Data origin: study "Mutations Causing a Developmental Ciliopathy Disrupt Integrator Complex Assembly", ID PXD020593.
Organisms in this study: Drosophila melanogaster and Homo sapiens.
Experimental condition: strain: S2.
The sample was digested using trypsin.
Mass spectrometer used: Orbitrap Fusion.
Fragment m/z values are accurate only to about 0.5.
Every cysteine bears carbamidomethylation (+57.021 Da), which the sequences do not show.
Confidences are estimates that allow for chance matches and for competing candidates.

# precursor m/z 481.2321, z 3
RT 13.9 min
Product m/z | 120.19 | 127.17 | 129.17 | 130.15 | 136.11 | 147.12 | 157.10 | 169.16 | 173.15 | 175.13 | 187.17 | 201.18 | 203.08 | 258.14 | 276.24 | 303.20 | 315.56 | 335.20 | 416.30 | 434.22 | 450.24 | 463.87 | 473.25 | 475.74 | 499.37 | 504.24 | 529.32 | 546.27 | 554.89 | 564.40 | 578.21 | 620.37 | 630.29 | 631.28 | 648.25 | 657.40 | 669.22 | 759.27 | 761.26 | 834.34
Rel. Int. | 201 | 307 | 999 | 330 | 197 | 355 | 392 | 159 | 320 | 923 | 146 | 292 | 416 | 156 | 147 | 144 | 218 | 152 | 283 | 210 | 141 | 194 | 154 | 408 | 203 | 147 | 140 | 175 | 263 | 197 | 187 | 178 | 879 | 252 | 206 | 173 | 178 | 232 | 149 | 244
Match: SDIENEHIEVEK - fairly confident, 90%
PTMs: none; Monoisotopic mass: 1440.6733 Da; Precursor mass error: +0.8 ppm; Explained intensity: 36%; Bonds covered: 5 of 11; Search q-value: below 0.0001; Source protein: LD24714p (Prp40, Q9VQK5); Position in protein: 664-675; Protein's organism: Drosophila melanogaster; Order not fixed by the main ion series: S1-D2, I3-E4, N5-I8, E9-V10
Fragment matches: y1-H2O = 129.17 | y1 = 147.12 | a2 = 175.13 | b2 = 203.08 | y2-H2O = 258.14 | y2 = 276.24 | y8++ = 499.37 | y4 = 504.24 | y9-H2O++ = 554.89 | y10++ = 620.37 | b11++ = 648.25